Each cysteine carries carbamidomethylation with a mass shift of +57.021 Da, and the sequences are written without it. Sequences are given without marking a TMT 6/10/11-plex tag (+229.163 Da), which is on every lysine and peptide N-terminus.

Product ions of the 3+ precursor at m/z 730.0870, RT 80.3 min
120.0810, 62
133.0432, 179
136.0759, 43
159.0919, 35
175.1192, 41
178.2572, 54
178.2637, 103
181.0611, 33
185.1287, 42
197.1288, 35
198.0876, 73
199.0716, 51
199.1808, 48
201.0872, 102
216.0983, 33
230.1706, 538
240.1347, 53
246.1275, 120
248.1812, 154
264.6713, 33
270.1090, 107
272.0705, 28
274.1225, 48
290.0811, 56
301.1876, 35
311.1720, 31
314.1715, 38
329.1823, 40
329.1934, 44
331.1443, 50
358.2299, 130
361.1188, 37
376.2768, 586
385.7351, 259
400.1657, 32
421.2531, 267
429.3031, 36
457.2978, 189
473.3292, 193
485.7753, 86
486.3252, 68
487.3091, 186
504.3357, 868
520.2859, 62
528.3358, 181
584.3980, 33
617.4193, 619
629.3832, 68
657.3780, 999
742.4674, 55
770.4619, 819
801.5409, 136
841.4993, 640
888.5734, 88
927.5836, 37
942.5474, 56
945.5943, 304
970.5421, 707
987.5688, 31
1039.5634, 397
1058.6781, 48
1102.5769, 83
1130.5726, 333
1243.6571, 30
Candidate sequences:
#1 QVAELAECIGSALIQK (almost certain, 99%)
Modified residues: only the fixed ones; Calculated mass: 2187.2339 Da; Mass error: +2.4 ppm; Backbone bonds with an ion: 14 of 15; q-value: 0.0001; Precursor neutral mass: 2187.239 Da
Matched peaks: C(cam) immonium 133.0432 | int(LA) 185.1287 | int(GSA-H2O) 198.0876 | int(AE) 201.0872 | int(GSA) 216.0983 | tag ion 230.1706 | int(CI-CO) 246.1275 | int(EC-H2O) 272.0705 | int(CI) 274.1225 | int(EC) 290.0811 | int(AEL) 314.1715 | int(IGSA) 329.1823 | int(CIG) 331.1443 | b1 358.2299 | int(AEC) 361.1188 | y1 376.2768 | a2 429.3031 | b2 457.2978 | y2-H2O 486.3252 | y2-NH3 487.3091 | y2 504.3357 | b3 528.3358 | y3 617.4193 | a4 629.3832 | b4 657.3780 | a5 742.4674 | b5 770.4619 | y5 801.5409 | b6 841.4993 | y6 888.5734 | y7-H2O 927.5836 | a7 942.5474 | y7 945.5943 | b7 970.5421 | y8 1058.6781 | a8 1102.5769 | b8 1130.5726 | b9 1243.6571

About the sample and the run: The sample analysed here came from Cricetulus griseus. Sample conditions: tmt channels: CHO-K1-IgG cells, CHL-YN-IgG cells, lung tissue (triplicates); fraction: 24. For digestion, trypsin was used. The mass spectrometer used was Orbitrap Fusion Lumos, with HCD as the fragmentation method.